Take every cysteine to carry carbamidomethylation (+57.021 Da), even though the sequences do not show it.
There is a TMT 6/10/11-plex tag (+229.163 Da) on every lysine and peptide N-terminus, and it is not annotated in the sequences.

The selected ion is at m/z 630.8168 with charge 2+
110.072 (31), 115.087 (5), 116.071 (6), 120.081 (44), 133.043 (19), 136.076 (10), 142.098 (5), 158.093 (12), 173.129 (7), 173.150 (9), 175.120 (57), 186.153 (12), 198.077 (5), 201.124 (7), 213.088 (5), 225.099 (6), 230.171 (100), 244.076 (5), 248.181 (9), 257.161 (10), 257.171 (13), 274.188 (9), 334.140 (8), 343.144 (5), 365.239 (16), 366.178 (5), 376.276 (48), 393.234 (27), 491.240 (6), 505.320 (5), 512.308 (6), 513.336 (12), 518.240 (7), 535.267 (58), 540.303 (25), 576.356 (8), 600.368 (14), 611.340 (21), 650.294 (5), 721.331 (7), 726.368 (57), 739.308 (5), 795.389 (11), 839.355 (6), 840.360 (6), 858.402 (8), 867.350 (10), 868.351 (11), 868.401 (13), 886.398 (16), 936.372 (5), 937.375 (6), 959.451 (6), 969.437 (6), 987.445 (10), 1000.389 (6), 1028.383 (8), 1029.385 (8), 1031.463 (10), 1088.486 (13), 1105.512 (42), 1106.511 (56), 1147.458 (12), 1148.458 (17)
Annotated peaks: 230.171 -> tag ion; 535.267 -> y4; 175.120 -> y1; 726.368 -> b4; 120.081 -> imm. F; 393.234 -> b1; 540.303 -> b2; 611.340 -> b3; 133.043 -> imm. C(cam); 886.398 -> b5; 365.239 -> a1; 868.401 -> y7; 158.093 -> y1-17; 136.076 -> imm. Y; 257.161 -> y2-17; 987.445 -> b6; 274.188 -> y2; 858.402 -> a5; 334.140 -> internal FAN[Deamidated]; 721.331 -> y6; 518.240 -> y4-17; 201.124 -> internal TV; 173.129 -> internal TV-28; 969.437 -> b6-18; 959.451 -> a6; 512.308 -> a2; 650.294 -> y5
Proposed sequence: YFAN[Deamidated]CTVR
Chance of being right: 0.99
Modifications: deamidation on N4
Error: +1.5 ppm
Matched intensity: 56%
Bond coverage: 7 of 7
Source protein: TM2 domain-containing protein 3 (Tm2d3, Q8BJ83)
Measured neutral mass: 1259.619 Da

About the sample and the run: Biological source: Mus musculus. Sample conditions: strain: C57BL/6J; material: pancreatic islets.